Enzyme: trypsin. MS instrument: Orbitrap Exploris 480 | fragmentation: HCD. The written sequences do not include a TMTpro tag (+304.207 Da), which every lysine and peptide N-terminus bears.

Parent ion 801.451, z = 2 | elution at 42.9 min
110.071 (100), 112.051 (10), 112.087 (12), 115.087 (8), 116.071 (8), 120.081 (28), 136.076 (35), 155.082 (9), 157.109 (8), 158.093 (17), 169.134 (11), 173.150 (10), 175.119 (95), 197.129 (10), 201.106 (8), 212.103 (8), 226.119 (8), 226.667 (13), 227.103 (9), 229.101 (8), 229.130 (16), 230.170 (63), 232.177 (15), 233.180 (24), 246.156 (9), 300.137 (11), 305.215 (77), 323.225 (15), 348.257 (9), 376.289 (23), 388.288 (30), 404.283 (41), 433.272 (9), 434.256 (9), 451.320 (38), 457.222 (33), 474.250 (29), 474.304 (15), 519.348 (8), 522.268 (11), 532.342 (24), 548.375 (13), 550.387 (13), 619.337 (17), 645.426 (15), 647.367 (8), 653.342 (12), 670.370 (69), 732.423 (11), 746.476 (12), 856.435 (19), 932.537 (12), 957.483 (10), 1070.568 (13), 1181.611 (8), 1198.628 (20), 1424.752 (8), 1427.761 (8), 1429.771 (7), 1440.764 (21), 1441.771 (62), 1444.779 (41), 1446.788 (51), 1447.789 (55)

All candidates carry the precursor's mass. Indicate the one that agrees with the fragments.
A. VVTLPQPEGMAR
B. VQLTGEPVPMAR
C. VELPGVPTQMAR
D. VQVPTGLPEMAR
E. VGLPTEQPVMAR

The answer is B. b and y ions that find a matching peak: 5 for A, 13 for B, 5 for C, 7 for D and 5 for E.

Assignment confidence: high, 99%
Labelled peaks:
* 175.119 = y1
* 305.215 = cleaved tag
* 670.370 = y6
* 404.283 = b1
* 457.222 = y4-17
* 474.250 = y4
* 532.342 = b2
* 376.289 = a1
* 1198.628 = y11
* 856.435 = y8
* 158.093 = y1-17
* 229.130 = y2-17
* 645.426 = b3
* 1070.568 = y10
* 653.342 = y6-17
* 112.087 = Imm-R-17
* 932.537 = b6
* 746.476 = b4
* 300.137 = internal-PMA
* 957.483 = y9
* 246.156 = y2
* 157.109 = y1-18